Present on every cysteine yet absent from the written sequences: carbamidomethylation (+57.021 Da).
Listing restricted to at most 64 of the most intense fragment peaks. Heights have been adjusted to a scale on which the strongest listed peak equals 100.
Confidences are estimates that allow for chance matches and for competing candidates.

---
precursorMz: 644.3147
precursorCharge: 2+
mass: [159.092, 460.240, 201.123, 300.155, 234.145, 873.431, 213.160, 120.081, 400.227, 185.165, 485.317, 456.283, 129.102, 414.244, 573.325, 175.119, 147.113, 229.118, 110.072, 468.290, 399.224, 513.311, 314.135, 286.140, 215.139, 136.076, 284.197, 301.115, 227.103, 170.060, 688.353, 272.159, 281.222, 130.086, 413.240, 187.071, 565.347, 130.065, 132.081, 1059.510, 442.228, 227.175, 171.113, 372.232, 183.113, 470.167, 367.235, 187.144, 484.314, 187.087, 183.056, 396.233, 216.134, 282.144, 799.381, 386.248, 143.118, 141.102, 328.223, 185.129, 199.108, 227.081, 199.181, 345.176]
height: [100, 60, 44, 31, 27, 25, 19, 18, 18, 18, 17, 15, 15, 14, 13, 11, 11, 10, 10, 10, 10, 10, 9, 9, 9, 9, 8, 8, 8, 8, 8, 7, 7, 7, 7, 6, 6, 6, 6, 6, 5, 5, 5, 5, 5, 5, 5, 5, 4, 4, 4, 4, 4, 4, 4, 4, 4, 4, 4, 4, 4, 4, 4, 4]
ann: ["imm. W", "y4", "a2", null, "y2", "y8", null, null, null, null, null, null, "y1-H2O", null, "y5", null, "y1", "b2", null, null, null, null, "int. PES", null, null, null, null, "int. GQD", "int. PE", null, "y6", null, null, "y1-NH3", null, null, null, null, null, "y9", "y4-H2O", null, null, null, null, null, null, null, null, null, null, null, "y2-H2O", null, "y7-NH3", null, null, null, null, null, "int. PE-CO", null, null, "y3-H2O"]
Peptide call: DLWGQDLPESK (confidence 99%)
Modifications: none
Formula: C57H86N14O20
Calculated monoisotopic mass: 1286.6143 Da
Precursor mass error: +0.4 ppm
Explained intensity: 50%
Backbone bonds with an ion: 7 of 10
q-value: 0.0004
Neutral mass: 1286.615 Da

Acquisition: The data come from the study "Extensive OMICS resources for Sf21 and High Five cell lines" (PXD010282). The study covers Spodoptera frugiperda and Trichoplusia ni. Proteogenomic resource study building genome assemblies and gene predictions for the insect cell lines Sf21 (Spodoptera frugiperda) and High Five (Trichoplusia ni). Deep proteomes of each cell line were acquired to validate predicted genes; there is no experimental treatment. Sample conditions: strain: Sf21; material: cells; extract: tryptic peptides, high pH reversed-phase prefractionated; method: MaxQuant Andromeda peak list, HCD FTMS. The protease here was trypsin. The peak lists were processed by MaxQuant, which moves fragments of known charge to their 1+ m/z.